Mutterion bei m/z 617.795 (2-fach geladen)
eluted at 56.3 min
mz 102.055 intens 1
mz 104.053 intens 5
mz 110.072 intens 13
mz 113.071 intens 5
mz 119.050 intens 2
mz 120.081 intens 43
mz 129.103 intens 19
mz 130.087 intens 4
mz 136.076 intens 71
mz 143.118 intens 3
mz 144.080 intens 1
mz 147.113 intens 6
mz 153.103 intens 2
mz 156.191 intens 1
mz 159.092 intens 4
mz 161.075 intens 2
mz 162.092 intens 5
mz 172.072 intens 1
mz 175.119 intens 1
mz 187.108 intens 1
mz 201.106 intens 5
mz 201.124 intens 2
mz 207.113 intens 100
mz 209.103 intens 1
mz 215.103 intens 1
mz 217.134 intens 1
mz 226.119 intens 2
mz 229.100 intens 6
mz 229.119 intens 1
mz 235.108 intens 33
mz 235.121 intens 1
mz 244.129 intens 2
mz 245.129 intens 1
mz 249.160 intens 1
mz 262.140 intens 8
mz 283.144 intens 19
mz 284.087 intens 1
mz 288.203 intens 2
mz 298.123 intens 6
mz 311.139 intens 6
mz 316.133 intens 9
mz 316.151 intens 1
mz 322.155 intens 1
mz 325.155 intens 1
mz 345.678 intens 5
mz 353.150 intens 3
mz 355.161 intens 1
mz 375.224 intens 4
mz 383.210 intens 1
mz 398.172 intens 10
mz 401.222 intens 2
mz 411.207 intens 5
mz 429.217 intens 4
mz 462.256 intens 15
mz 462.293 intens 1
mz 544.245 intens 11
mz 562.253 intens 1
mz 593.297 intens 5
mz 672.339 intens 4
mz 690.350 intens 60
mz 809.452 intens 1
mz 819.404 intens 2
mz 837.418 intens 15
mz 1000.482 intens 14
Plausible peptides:
1. SFYFPMSIDK, probability 0.99
Calculated monoisotopic mass: 1233.5740 Da; Bond coverage: 8 of 9; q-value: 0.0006; Taxon: Homo sapiens; Measured neutral mass: 1233.575 Da; Residues the ladder does not order: S1-F2
Annotation:
mz 102.055 intens 1 = unknown
mz 104.053 intens 5 = immonium M
mz 110.072 intens 13 = unknown
mz 113.071 intens 5 = unknown
mz 119.050 intens 2 = unknown
mz 120.081 intens 43 = immonium F
mz 129.103 intens 19 = y1-18
mz 130.087 intens 4 = y1-17
mz 136.076 intens 71 = immonium Y
mz 143.118 intens 3 = unknown
mz 144.080 intens 1 = unknown
mz 147.113 intens 6 = y1
mz 153.103 intens 2 = unknown
mz 156.191 intens 1 = unknown
mz 159.092 intens 4 = unknown
mz 161.075 intens 2 = unknown
mz 162.092 intens 5 = unknown
mz 172.072 intens 1 = unknown
mz 175.119 intens 1 = unknown
mz 187.108 intens 1 = unknown
mz 201.106 intens 5 = PM-28 internal
mz 201.124 intens 2 = SI internal
mz 207.113 intens 100 = a2
mz 209.103 intens 1 = unknown
mz 215.103 intens 1 = unknown
mz 217.134 intens 1 = FP-28 internal
mz 226.119 intens 2 = unknown
mz 229.100 intens 6 = PM internal
mz 229.119 intens 1 = ID internal
mz 235.108 intens 33 = b2
mz 235.121 intens 1 = unknown
mz 244.129 intens 2 = y2-18
mz 245.129 intens 1 = FP internal
mz 249.160 intens 1 = unknown
mz 262.140 intens 8 = y2
mz 283.144 intens 19 = FY-28 internal
mz 284.087 intens 1 = unknown
mz 288.203 intens 2 = unknown
mz 298.123 intens 6 = PMS-18 internal
mz 311.139 intens 6 = FY internal
mz 316.133 intens 9 = PMS internal
mz 316.151 intens 1 = SID internal
mz 322.155 intens 1 = unknown
mz 325.155 intens 1 = unknown
mz 345.678 intens 5 = y6(2+)
mz 353.150 intens 3 = unknown
mz 355.161 intens 1 = unknown
mz 375.224 intens 4 = y3
mz 383.210 intens 1 = unknown
mz 398.172 intens 10 = b3
mz 401.222 intens 2 = unknown
mz 411.207 intens 5 = unknown
mz 429.217 intens 4 = PMSI internal
mz 462.256 intens 15 = y4
mz 462.293 intens 1 = unknown
mz 544.245 intens 11 = PMSID internal
mz 562.253 intens 1 = unknown
mz 593.297 intens 5 = y5
mz 672.339 intens 4 = y6-18
mz 690.350 intens 60 = y6
mz 809.452 intens 1 = unknown
mz 819.404 intens 2 = y7-18
mz 837.418 intens 15 = y7
mz 1000.482 intens 14 = y8

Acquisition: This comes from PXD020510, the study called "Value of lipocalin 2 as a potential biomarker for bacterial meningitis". The sample comes from Homo sapiens. Experimental condition: material: cerebrospinal fluid. The digestion used trypsin. MS/MS acquired on Q Exactive HF.